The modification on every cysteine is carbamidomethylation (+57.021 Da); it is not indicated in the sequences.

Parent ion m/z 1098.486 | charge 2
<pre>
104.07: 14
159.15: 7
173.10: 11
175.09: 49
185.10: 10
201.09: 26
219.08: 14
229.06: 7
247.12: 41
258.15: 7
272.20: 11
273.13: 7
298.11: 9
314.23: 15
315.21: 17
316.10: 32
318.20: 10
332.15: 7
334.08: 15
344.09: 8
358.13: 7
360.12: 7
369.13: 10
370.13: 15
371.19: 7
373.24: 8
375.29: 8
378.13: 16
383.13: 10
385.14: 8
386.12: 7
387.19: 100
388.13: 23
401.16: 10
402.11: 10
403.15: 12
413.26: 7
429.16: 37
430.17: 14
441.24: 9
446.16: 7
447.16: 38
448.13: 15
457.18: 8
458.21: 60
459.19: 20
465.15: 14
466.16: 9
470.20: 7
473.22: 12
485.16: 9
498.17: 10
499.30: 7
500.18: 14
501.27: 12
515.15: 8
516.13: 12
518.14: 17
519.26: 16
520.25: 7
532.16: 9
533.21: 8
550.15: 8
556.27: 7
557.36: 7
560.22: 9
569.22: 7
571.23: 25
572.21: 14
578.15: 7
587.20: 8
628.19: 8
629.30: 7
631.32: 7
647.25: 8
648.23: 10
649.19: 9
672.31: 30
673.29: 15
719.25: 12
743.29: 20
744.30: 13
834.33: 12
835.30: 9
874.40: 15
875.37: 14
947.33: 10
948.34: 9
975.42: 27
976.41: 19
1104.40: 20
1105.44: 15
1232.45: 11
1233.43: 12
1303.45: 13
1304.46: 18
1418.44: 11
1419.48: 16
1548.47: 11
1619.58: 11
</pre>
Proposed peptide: MDMSLAEDAQETMATLAPDR (confidence 99%)
PTMs: none
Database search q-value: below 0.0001
Neutral mass: 2194.957 Da
Order not shown by the fragments: M1-D2, E7-D8, P18-D19
Explained peaks:
m/z 175.09: y1
m/z 219.08: a2
m/z 229.06: b2-H2O
m/z 247.12: b2
m/z 360.12: b3-H2O
m/z 369.13: y3-H2O
m/z 370.13: y3-NH3
m/z 378.13: b3
m/z 387.19: y3
m/z 388.13: y3 isotope
m/z 441.24: y4-NH3
m/z 447.16: b4-H2O
m/z 448.13: b4-H2O isotope
m/z 458.21: y4
m/z 459.19: y4 isotope
m/z 465.15: b4
m/z 550.15: a5
m/z 560.22: b5-H2O
m/z 571.23: y5
m/z 578.15: b5
m/z 631.32: b6-H2O
m/z 649.19: b6
m/z 672.31: y6
m/z 673.29: y6 isotope
m/z 743.29: y7
m/z 744.30: y7 isotope
m/z 874.40: y8
m/z 975.42: y9
m/z 976.41: y9 isotope
m/z 1104.40: y10
m/z 1105.44: y10 isotope
m/z 1232.45: y11
m/z 1303.45: y12
m/z 1304.46: b12-H2O

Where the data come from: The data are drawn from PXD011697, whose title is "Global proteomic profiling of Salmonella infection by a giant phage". Material from Salmonella phage SPN3US was analysed. Recorded for this sample: material: cells; medium: M9CA medium with glucose. Protease: trypsin. Data were collected on Orbitrap Fusion Lumos. Fragments were measured at unit resolution, so match them within 0.5 m/z.